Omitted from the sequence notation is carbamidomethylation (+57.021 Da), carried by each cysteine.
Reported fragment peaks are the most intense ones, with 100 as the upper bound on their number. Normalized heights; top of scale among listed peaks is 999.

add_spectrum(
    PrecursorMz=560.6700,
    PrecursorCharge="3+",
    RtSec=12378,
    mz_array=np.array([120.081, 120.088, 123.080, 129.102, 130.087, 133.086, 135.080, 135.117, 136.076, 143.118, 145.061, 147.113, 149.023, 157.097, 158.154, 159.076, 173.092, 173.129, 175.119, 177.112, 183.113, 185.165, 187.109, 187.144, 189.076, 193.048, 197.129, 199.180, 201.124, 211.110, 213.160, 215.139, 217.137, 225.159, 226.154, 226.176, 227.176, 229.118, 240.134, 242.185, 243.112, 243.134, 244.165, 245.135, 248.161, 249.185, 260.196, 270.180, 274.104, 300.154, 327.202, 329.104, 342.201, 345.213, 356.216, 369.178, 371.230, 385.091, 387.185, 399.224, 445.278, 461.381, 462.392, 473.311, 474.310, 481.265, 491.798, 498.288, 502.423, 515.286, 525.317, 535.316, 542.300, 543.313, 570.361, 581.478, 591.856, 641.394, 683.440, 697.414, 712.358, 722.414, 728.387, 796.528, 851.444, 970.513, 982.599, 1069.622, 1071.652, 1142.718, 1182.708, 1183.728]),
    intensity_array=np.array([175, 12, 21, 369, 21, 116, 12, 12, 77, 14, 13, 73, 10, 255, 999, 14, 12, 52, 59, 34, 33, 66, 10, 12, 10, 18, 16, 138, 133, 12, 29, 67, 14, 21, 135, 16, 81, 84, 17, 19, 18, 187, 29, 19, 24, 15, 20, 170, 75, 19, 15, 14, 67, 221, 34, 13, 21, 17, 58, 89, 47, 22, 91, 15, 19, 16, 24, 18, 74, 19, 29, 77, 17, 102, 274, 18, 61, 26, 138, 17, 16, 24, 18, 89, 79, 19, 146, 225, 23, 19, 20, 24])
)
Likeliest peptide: (carb)-LLEVLSGEILPKPTK
ID confidence: 0.99
Precursor error: +0.7 ppm
Explained intensity: 43%
Backbone bonds with an ion: 13 of 14
Protein match: Spectrin beta chain, non-erythrocytic 2 (SPTBN2, O15020)
Species: Homo sapiens
Observed mass: 1678.988 Da
Residues whose order the peaks leave open: G7-E8
Identified fragments:
y1 +K	147.11
y2 +T	248.16
y3 +P	345.21
y4 +K	473.31
y5 +P	570.36
y6 +L	683.44
y7 +I	796.53
y9 +GE	982.60
y9^2+	491.80
y10 +S	1069.62
y10^2+	535.32
y11 +L	1182.71
y11^2+	591.86
y12^2+ +V	641.39
b1 +(carb)-L	157.10
b2 +L	270.18
b3 +E	399.22
b4 +V	498.29
y1-NH3	130.09
y3-H2O	327.20
a1	129.10
a2	242.19
a3	371.23
internal-SGE	274.10
internal-GEI	300.15
internal-LEV	342.20
internal-EIL	356.22
internal-LSGE	387.19

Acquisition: Taxon: Homo sapiens. Conditions of this sample: run type: fraction series; strain: HEK293; material: cells; dose: 250 µg peptide; fraction: 03. Digestion of the proteins employed trypsin. Fragmentation was carried out by HCD.